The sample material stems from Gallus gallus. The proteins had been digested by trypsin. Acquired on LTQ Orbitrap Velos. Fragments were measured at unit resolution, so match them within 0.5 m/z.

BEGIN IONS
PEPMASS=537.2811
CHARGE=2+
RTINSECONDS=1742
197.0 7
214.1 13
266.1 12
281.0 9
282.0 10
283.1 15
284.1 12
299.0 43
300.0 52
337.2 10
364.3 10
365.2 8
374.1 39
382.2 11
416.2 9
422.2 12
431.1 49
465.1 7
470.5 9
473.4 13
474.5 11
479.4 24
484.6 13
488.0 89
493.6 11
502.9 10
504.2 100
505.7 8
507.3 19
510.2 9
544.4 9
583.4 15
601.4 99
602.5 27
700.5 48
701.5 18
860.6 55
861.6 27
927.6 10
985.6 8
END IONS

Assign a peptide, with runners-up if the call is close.
VNC[Carbamidomethyl]VGLFHK 99%

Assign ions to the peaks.
197.0: b2-NH3, 214.1: b2, 266.1: y2-H2O, 374.1: b3, 431.1: y3 or y7++, 473.4: b4, 488.0: y8++, 544.4: y4, 601.4: y5, 602.5: y5 13C, 700.5: y6, 701.5: y6 13C, 860.6: y7, 861.6: y7 13C, 927.6: b8

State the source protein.
Chicken beta-microseminoprotein-like 3 (A0A8M0FGD4), residues 55 to 63.

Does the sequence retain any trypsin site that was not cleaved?
Missed sites: 0.